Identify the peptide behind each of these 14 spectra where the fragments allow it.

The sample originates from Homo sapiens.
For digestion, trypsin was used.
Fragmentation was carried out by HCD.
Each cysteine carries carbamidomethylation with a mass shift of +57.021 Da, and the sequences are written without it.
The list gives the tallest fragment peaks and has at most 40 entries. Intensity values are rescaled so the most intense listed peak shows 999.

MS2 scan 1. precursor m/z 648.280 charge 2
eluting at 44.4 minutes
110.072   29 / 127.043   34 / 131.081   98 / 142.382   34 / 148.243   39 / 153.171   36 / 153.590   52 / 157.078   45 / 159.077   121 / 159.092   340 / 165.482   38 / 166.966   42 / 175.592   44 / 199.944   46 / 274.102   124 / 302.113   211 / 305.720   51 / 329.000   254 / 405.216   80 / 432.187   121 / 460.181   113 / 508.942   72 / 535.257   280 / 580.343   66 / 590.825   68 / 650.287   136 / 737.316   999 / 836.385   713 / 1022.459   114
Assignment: SADWVSDWSSR (probable)
Calculated monoisotopic mass: 1294.5578 Da | Protein match: BCL2/adenovirus E1B 19 kDa protein-interacting protein 3-like (BNIP3L, O60238) | Protein's organism: Homo sapiens | Neutral mass: 1294.545 Da
Peaks accounted for: 131.08 -> a2, 159.08 -> b2, 159.09 -> immonium W, 274.10 -> b3, 302.11 -> internal-DW, 432.19 -> a4, 460.18 -> b4, 535.26 -> y4, 650.29 -> y5, 737.32 -> y6, 836.39 -> y7, 1022.46 -> y8

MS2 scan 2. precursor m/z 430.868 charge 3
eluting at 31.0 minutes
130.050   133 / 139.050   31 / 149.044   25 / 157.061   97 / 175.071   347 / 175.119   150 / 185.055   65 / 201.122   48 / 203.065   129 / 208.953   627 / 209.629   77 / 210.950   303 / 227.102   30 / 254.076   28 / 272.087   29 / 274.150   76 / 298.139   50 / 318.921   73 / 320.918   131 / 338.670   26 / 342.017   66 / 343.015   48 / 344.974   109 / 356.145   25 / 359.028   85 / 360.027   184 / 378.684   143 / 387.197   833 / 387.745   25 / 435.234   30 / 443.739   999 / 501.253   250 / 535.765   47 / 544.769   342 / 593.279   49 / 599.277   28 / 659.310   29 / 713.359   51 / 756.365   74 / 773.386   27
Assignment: DSSDLPEESRR (secure)
Calculated monoisotopic mass: 1289.5848 Da | Protein match: Intraflagellar transport protein 140 homolog (IFT140, Q96RY7) | Protein's organism: Homo sapiens | Neutral mass: 1289.582 Da
Peaks accounted for: 175.07 -> a2, 175.12 -> y1, 185.06 -> b2-18, 203.07 -> b2, 209.63 -> y3^2, 227.10 -> internal-PE, 272.09 -> b3-18, 274.15 -> y4^2, 338.67 -> y5^2, 356.15 -> internal-PEE, 378.68 -> y6-17^2, 387.20 -> y6^2, 443.74 -> y7^2, 501.25 -> y8^2, 535.77 -> y9-18^2, 544.77 -> y9^2, 599.28 -> internal-PEESR, 659.31 -> y5-17, 756.37 -> y6-17, 773.39 -> y6

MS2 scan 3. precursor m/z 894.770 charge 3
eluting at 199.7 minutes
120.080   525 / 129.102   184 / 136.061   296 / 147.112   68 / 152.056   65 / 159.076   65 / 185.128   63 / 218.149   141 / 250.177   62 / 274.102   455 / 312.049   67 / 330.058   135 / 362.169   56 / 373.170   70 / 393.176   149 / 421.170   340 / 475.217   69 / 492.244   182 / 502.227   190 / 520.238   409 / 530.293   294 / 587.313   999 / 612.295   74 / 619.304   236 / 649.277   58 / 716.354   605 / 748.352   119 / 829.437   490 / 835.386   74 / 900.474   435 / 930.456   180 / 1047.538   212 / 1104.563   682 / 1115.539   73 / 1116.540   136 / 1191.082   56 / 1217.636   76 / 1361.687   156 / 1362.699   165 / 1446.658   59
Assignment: SADFVVESIGSEVGSLGFAIEGPSQAK selected as M+1 (probable)
Calculated monoisotopic mass: 2680.3232 Da | Protein match: Filamin-B (FLNB, O75369) | Protein's organism: Homo sapiens | Neutral mass: 2681.288 Da (M+1 peak)
Peaks accounted for: 120.08 -> immonium F, 129.10 -> y1-18, 147.11 -> y1, 159.08 -> b2, 185.13 -> internal-AI, 218.15 -> y2, 274.10 -> b3, 362.17 -> internal-DFV, 373.17 -> internal-GSEV, 393.18 -> a4, 421.17 -> b4, 492.24 -> a5, 502.23 -> b5-18, 520.24 -> b5, 530.29 -> y5, 587.31 -> y6, 619.30 -> b6, 716.35 -> y7, 748.35 -> b7, 829.44 -> y8, 835.39 -> b8, 900.47 -> y9, 930.46 -> b9-18, 1047.54 -> y10, 1104.56 -> y11, 1217.64 -> y12, 1446.66 -> b15-18

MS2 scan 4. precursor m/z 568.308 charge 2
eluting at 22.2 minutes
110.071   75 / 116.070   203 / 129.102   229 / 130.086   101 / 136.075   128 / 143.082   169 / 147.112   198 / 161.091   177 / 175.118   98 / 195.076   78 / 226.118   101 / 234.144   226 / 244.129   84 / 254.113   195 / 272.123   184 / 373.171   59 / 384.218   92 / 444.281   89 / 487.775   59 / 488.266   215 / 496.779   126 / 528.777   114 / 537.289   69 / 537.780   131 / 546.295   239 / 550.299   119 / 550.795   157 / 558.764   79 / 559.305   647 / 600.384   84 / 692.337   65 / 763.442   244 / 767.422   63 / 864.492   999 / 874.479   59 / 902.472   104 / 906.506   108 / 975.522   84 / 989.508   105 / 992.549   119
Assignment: [Acetyl]-TQTYRPLSK (secure)
Calculated monoisotopic mass: 1134.6033 Da | Protein match: Sorbin and SH3 domain-containing protein 2 (SORBS2, O94875) | Protein's organism: Homo sapiens | Neutral mass: 1134.601 Da
Peaks accounted for: 116.07 -> a1, 129.10 -> y1-18, 130.09 -> y1-17, 136.08 -> immonium Y, 147.11 -> y1, 234.14 -> y2, 244.13 -> a2, 254.11 -> b2-18, 272.12 -> b2, 373.17 -> b3, 444.28 -> y4, 487.78 -> y8-18^2, 488.27 -> y8-17^2, 496.78 -> y8^2, 559.31 -> p-18^2, 600.38 -> y5, 692.34 -> b5, 763.44 -> y6, 864.49 -> y7, 874.48 -> a7, 902.47 -> b7, 975.52 -> y8-17, 989.51 -> b8, 992.55 -> y8

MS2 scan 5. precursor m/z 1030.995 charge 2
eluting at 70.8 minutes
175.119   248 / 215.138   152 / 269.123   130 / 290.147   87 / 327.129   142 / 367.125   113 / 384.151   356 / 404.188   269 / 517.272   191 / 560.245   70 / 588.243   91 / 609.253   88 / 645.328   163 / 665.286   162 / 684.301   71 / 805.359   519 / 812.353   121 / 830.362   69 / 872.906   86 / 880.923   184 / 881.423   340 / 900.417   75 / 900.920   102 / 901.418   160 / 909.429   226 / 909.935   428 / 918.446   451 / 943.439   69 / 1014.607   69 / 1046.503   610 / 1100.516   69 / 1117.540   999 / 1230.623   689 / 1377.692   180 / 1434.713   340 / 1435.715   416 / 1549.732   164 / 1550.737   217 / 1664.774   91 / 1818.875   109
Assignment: EIGPNDGFLAQLCQLNDR selected as M+1 (probable)
Calculated monoisotopic mass: 2058.9793 Da | Protein match: Dual specificity protein phosphatase 3 (DUSP3, P51452) | Protein's organism: Homo sapiens | Neutral mass: 2059.975 Da (M+1 peak)
Peaks accounted for: 175.12 -> y1, 215.14 -> a2, 269.12 -> internal-GPN, 290.15 -> y2, 327.13 -> internal-PND, 384.15 -> internal-GPND, 404.19 -> y3, 517.27 -> y4, 609.25 -> b6-17, 645.33 -> y5, 665.29 -> b7-18, 805.36 -> y6, 812.35 -> b8-18, 830.36 -> b8, 880.92 -> y15^2, 881.42 -> y15^2+i, 900.42 -> y16-18^2, 900.92 -> y16-17^2, 901.42 -> y7-17, 909.43 -> y16^2, 909.94 -> y16^2+i, 918.45 -> y7, 943.44 -> b9, 1046.50 -> y8, 1100.52 -> y9-17, 1117.54 -> y9, 1230.62 -> y10, 1377.69 -> y11, 1434.71 -> y12, 1435.72 -> y12+i, 1549.73 -> y13, 1550.74 -> y13+i

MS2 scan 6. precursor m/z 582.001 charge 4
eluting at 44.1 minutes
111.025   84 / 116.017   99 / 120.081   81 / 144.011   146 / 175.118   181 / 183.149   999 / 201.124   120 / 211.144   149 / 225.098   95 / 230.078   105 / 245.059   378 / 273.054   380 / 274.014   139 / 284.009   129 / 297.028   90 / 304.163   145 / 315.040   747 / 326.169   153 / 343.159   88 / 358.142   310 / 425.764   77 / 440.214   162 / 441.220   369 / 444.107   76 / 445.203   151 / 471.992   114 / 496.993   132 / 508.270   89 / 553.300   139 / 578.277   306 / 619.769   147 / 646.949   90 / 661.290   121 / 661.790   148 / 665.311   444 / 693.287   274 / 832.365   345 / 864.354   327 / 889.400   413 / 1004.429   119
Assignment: CEIPIDN[Deamidated]IMSFDSHSHHER (favoured) / CEIPIDNIMSFDSHSHHER selected as M+1 (outside chance)
A deamidated peptide is hard to tell from a heavier isotope of the unmodified one.
Protein match: Neurogenic differentiation factor 1 (NEUROD1, Q13562) | Protein's organism: Homo sapiens | Neutral mass: 2323.975 Da
Peaks accounted for, taking the likeliest candidate: 120.08 -> immonium F, 175.12 -> y1, 304.16 -> y2, 326.17 -> internal-PID, 441.22 -> y3, 445.20 -> y7^2, 578.28 -> y4, 619.77 -> y10^2, 665.31 -> y5, 889.40 -> y7, 1004.43 -> y8

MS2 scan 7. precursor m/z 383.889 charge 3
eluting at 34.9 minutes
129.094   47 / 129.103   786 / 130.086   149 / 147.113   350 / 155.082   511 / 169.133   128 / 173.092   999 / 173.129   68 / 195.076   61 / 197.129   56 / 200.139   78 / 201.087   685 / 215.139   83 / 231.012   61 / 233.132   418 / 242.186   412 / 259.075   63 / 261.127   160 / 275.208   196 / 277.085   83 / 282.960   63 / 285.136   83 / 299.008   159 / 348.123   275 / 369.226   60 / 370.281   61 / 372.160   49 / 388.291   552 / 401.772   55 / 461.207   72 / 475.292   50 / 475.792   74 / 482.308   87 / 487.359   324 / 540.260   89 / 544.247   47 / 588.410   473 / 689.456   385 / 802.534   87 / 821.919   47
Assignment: AEM[Oxidation]LTTVIKK (secure)
Calculated monoisotopic mass: 1148.6475 Da | Protein match: Melanoma-associated antigen C3 (MAGEC3, Q8TD91) | Protein's organism: Homo sapiens | Neutral mass: 1148.645 Da
Peaks accounted for: 129.10 -> y1-18, 130.09 -> y1-17, 147.11 -> y1, 173.09 -> a2, 197.13 -> internal-LT-18, 201.09 -> b2, 215.14 -> internal-LT, 233.13 -> internal-M[Oxidation]L-28, 242.19 -> internal-IK, 259.08 -> internal-EM[Oxidation]-18, 261.13 -> internal-M[Oxidation]L, 275.21 -> y2, 277.09 -> internal-EM[Oxidation], 348.12 -> b3, 370.28 -> y3-18, 388.29 -> y3, 401.77 -> y7^2, 461.21 -> b4, 475.29 -> y8^2, 487.36 -> y4, 544.25 -> b5-18, 588.41 -> y5, 689.46 -> y6, 802.53 -> y7

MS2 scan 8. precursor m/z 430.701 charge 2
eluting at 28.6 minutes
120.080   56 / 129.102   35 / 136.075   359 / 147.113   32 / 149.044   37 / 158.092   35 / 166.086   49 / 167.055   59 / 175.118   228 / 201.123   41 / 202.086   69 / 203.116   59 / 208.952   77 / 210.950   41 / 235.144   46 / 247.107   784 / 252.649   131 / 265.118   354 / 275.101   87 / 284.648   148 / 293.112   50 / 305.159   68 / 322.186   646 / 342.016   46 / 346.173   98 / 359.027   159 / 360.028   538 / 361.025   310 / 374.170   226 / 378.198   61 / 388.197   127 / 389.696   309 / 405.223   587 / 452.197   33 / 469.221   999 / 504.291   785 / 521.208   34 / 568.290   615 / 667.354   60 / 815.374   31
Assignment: EYVM[Oxidation]FR (secure)
Calculated monoisotopic mass: 859.3898 Da | Protein match: F-box only protein 5 (FBXO5, Q9UKT4) | Protein's organism: Homo sapiens | Neutral mass: 859.387 Da
Peaks accounted for: 120.08 -> immonium F, 136.08 -> immonium Y, 158.09 -> y1-17, 175.12 -> y1, 252.65 -> y4-64^2, 265.12 -> a2, 275.10 -> b2-18, 284.65 -> y4^2, 293.11 -> b2, 305.16 -> y2-17, 322.19 -> y2, 374.17 -> b3-18, 405.22 -> y3-64, 452.20 -> y3-17, 469.22 -> y3, 504.29 -> y4-64, 521.21 -> b4-18, 568.29 -> y4, 667.35 -> y5-64

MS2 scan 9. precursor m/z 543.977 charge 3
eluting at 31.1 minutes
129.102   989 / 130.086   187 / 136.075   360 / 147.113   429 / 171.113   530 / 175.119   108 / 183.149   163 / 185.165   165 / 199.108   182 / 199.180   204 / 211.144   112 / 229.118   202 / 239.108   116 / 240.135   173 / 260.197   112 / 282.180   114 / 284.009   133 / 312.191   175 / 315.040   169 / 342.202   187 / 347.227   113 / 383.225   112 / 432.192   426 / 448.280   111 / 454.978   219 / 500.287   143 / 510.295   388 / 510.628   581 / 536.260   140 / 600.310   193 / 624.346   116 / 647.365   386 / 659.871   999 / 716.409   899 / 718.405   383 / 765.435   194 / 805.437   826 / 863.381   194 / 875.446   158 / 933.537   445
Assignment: TPLASVQKSAAQTSLK (secure)
Calculated monoisotopic mass: 1628.9097 Da | Protein match: F-box only protein 5 (FBXO5, Q9UKT4) | Protein's organism: Homo sapiens | Neutral mass: 1628.909 Da
Peaks accounted for: 129.10 -> y1-18, 130.09 -> y1-17, 147.11 -> y1, 171.11 -> a2, 183.15 -> internal-PL-28, 199.11 -> b2, 211.14 -> internal-PL, 260.20 -> y2, 282.18 -> internal-PLA, 312.19 -> b3, 347.23 -> y3, 383.23 -> b4, 448.28 -> y4, 510.30 -> y15^3, 510.63 -> y15^3+i, 624.35 -> y12^2, 647.37 -> y6, 659.87 -> y13^2, 716.41 -> y14^2, 718.41 -> y7, 805.44 -> y8, 933.54 -> y9

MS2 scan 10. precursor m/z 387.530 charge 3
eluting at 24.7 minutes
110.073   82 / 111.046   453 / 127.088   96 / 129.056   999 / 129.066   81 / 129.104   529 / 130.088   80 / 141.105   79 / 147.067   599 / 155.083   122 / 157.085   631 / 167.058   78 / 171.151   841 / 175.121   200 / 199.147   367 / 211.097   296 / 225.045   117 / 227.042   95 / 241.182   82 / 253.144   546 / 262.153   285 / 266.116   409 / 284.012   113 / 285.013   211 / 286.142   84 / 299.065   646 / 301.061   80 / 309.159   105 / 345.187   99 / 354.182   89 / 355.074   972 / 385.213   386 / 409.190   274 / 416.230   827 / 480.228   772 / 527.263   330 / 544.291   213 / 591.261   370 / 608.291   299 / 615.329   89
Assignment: VVEGPAQAM[Oxidation]SR (secure)
Calculated monoisotopic mass: 1159.5656 Da | Protein match: Apolipoprotein L2 (APOL2, Q9BQE5) | Protein's organism: Homo sapiens | Neutral mass: 1159.568 Da
Peaks accounted for: 171.15 -> a2, 175.12 -> y1, 199.15 -> b2, 262.15 -> y2, 286.14 -> internal-VEG, 354.18 -> internal-GPAQ, 385.21 -> b4, 409.19 -> y3, 416.23 -> y4-64, 480.23 -> y4, 544.29 -> y5-64, 591.26 -> y5-17, 608.29 -> y5, 615.33 -> y6-64

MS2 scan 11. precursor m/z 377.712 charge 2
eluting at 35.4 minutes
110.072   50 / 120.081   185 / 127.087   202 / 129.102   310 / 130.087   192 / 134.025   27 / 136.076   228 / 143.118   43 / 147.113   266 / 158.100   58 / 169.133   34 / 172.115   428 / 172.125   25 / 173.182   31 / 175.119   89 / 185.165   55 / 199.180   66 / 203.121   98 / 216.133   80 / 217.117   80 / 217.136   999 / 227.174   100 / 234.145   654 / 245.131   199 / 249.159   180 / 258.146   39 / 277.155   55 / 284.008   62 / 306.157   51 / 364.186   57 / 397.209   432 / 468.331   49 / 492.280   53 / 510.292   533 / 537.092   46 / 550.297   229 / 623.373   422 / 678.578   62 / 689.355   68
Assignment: MLLYSK (secure)
Calculated monoisotopic mass: 753.4095 Da | Protein match: Sentrin-specific protease 3 (SENP3, Q9H4L4) | Protein's organism: Homo sapiens | Neutral mass: 753.409 Da
Peaks accounted for: 129.10 -> y1-18, 130.09 -> y1-17, 136.08 -> immonium Y, 147.11 -> y1, 199.18 -> internal-LL-28, 216.13 -> y2-18, 217.12 -> y2-17, 217.14 -> a2, 227.17 -> internal-LL, 234.15 -> y2, 245.13 -> b2, 249.16 -> internal-LY-28, 277.16 -> internal-LY, 364.19 -> internal-LYS, 397.21 -> y3, 492.28 -> y4-18, 510.29 -> y4, 623.37 -> y5

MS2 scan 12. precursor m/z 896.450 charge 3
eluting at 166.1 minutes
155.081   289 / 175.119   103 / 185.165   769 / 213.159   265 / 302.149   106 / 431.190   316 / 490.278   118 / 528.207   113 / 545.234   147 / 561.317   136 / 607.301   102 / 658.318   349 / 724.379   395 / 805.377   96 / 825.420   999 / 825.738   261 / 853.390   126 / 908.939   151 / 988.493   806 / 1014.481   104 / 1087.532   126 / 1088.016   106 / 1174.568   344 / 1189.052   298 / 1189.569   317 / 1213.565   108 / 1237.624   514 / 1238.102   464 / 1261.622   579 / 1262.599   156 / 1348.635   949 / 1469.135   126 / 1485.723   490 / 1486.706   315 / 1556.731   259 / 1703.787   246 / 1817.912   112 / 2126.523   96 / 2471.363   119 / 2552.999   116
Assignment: VLPGFEN[Deamidated]ILFAHSSWYTYAAMLR (secure)
Calculated monoisotopic mass: 2686.3254 Da | Protein match: Phospholipase B-like 1 (PLBD1, Q6P4A8) | Protein's organism: Homo sapiens | Neutral mass: 2686.328 Da
Peaks accounted for: 155.08 -> internal-PG, 175.12 -> y1, 185.17 -> a2, 213.16 -> b2, 302.15 -> internal-PGF, 431.19 -> internal-PGFE, 490.28 -> y4, 561.32 -> y5, 724.38 -> y6, 825.42 -> y7, 908.94 -> y15^2, 988.49 -> y8, 1014.48 -> y17-17^2, 1087.53 -> y18^2, 1174.57 -> y9, 1189.57 -> y20^2, 1238.10 -> y21^2, 1261.62 -> y10, 1348.64 -> y11, 1485.72 -> y12, 1556.73 -> y13, 1703.79 -> y14

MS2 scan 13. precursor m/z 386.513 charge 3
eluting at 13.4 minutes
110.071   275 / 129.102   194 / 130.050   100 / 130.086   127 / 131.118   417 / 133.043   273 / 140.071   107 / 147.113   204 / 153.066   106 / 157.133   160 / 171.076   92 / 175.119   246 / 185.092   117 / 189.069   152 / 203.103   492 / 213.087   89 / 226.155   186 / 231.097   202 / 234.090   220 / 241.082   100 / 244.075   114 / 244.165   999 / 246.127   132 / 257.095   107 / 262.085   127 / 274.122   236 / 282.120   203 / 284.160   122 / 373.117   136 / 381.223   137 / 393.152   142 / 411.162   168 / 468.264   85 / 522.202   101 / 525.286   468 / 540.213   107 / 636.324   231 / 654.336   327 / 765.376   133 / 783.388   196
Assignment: LCTEQ[Deamidated]GSHPK (secure)
Calculated monoisotopic mass: 1156.5183 Da | Protein match: Myosin-11 (MYH11, P35749) | Protein's organism: Homo sapiens | Neutral mass: 1156.517 Da
Peaks accounted for: 110.07 -> immonium H, 129.10 -> y1-18, 130.09 -> y1-17, 133.04 -> immonium C(cam), 147.11 -> y1, 226.16 -> y2-18, 244.17 -> y2, 246.13 -> a2, 274.12 -> b2, 282.12 -> internal-GSH, 381.22 -> y3, 411.16 -> internal-Q[Deamidated]GSH

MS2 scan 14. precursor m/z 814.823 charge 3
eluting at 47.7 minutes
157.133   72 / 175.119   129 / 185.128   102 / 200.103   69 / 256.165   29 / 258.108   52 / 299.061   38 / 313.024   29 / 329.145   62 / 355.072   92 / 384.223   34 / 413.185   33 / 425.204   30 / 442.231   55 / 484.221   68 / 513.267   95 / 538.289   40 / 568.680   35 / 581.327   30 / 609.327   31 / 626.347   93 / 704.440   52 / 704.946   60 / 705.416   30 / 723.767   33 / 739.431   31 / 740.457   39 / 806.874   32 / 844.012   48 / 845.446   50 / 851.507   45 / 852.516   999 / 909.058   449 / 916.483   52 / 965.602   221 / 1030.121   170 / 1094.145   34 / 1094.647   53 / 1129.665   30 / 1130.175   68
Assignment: ALAQEILPQAPIAVRLGKVAIDR (probable)
Calculated monoisotopic mass: 2441.4482 Da | Protein match: Enoyl-CoA hydratase domain-containing protein 2, mitochondrial (ECHDC2, Q86YB7) | Protein's organism: Homo sapiens | Neutral mass: 2441.447 Da
Peaks accounted for: 157.13 -> a2, 175.12 -> y1, 185.13 -> b2, 200.10 -> internal-AQ, 256.17 -> b3, 258.11 -> internal-QE, 329.15 -> internal-AQE, 384.22 -> b4, 442.23 -> internal-LAQE, 513.27 -> b5, 609.33 -> b6-17, 626.35 -> b6, 704.44 -> y13^2, 704.95 -> y13^2+i, 739.43 -> b7, 844.01 -> y16-17^2, 852.52 -> y16^2, 909.06 -> y17^2, 965.60 -> y18^2, 1030.12 -> y19^2, 1094.15 -> y20^2, 1094.65 -> y20^2+i, 1129.67 -> y21^2, 1130.18 -> y21^2+i